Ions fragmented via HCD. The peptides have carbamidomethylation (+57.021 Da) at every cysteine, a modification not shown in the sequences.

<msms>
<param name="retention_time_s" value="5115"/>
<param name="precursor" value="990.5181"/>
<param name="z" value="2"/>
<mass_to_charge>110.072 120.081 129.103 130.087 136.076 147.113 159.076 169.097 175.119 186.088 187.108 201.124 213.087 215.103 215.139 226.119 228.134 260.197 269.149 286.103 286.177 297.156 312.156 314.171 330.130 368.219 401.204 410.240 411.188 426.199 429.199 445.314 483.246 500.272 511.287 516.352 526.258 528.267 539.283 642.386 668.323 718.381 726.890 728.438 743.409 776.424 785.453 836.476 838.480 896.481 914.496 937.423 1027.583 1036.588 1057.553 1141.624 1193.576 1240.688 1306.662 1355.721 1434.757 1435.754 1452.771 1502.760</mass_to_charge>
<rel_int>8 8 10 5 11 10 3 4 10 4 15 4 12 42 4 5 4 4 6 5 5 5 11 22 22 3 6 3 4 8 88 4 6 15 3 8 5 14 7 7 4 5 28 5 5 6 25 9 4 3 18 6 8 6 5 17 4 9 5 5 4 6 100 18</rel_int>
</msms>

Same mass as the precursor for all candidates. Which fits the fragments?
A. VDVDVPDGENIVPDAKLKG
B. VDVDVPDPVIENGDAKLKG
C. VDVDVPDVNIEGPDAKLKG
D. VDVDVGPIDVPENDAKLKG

VDVDVPDVNIEGPDAKLKG, listed as C.

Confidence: firm
Peak annotations: {"187.11": "a_2", "213.09": "int PD", "215.10": "b_2", "228.13": "int NI", "286.18": "a_3", "312.16": "int DVP", "314.17": "b_3", "330.13": "int DVD", "401.20": "a_4", "411.19": "b_4-H2O", "426.20": "int PDVN", "429.20": "b_4", "445.31": "y_4", "500.27": "a_5", "516.35": "y_5", "528.27": "b_5", "539.28": "int PDVNI", "668.32": "int PDVNIE", "718.38": "y_14-NH3++", "726.89": "y_14++", "728.44": "y_7", "776.42": "y_15++", "785.45": "y_8", "896.48": "y_9-H2O", "914.50": "y_9", "1027.58": "y_10", "1141.62": "y_11", "1240.69": "y_12", "1355.72": "y_13", "1434.76": "y_14-H2O", "1435.75": "y_14-NH3", "1452.77": "y_14"}